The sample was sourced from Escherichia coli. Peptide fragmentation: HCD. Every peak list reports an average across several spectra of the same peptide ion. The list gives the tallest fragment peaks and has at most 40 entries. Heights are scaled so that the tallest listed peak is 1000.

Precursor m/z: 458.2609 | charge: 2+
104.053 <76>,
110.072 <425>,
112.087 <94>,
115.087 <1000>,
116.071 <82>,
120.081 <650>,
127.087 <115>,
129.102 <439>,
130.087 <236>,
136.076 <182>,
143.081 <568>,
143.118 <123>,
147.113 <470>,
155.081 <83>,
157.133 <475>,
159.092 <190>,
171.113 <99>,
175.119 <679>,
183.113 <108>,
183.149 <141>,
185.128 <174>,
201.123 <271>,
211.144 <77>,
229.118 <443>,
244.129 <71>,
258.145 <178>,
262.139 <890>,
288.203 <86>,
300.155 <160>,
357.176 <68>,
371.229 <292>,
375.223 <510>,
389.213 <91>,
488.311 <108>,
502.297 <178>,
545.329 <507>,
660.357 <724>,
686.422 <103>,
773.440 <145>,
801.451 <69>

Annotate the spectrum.
147.113 is y1, 262.139 is y2, 375.223 is y3, 488.311 is y4, 545.329 is y5, 660.357 is y6, 773.440 is y7, 143.081 is b2, 129.102 is y1-H2O, 130.087 is y1-NH3, 244.129 is y2-H2O, 115.087 is a2, 143.118 is int GL-CO, 157.133 is int AI-CO, 171.113 is int GL, 185.128 is int AI, 201.123 is int ID-CO, 229.118 is int ID, 300.155 is int AID, 357.176 is int AIDG

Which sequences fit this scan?
AAIDGLIDK
Match confidence: firm, 99%

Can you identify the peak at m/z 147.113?
m/z: 147.113 | Ion: y1 | Description: the last residue (K), charge 1+

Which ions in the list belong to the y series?
y1, y2, y3, y4, y5, y6 and y7.

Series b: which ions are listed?
b2.

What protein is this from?
Ribosome hibernation promoting factor (hpf, P0AFX0), residues 72 to 80.